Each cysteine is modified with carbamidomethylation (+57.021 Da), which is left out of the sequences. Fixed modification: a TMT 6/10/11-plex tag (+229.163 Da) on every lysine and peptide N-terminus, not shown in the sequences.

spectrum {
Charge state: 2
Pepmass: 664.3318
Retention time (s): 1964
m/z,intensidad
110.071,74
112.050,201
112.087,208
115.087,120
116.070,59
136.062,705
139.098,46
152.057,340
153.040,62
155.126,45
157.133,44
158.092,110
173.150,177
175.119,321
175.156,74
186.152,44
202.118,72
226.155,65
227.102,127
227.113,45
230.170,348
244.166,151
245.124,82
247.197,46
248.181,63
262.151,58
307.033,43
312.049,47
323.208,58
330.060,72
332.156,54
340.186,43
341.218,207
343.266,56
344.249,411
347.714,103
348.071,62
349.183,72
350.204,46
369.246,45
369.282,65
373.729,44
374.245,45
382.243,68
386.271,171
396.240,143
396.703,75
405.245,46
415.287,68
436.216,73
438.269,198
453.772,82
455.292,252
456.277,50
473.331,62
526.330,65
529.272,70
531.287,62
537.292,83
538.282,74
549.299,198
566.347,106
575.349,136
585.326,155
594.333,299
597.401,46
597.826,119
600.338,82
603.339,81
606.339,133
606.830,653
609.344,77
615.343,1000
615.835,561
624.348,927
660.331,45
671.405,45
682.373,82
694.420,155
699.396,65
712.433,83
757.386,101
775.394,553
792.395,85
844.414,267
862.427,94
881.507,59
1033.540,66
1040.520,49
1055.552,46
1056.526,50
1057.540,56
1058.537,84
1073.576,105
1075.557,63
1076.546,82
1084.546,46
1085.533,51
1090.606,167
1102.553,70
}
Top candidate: RS(+79.97)PELSSSR
ID confidence: uncertain
Not ruled out: RSPELS(+79.97)SSR - uncertain
Same sequence; the site is what is uncertain.
Protein: RNA-binding protein 15 (RBM15, Q96T37); Taxon: Homo sapiens; Neutral mass: 1326.649 Da
Explained peaks under the best match:
immonium R-NH3	112.09
y1-NH3	158.09
y1	175.12
intact tag	230.17
y2-NH3	245.12
y2	262.15
y3-NH3	332.16
internal PEL	340.19
y3	349.18
b1	386.27
y4	436.22
b2-H3PO4	455.29
y5-H2O	531.29
y5	549.30
parent-H3PO4++	615.34
y6-H2O	660.33
y7-H2O	757.39
y7	775.39
y8-H3PO4	844.41
b6-H3PO4	881.51

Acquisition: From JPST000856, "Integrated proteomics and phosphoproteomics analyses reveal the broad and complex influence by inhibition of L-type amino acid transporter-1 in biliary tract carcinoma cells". Biological source: Homo sapiens. Conditions of this sample: strain: HuCCT1; material: biliary tract cancer cells; extract: IMAC phosphopeptide enrichment. Proteolysis: trypsin. Measurements were performed with Q Exactive as the instrument.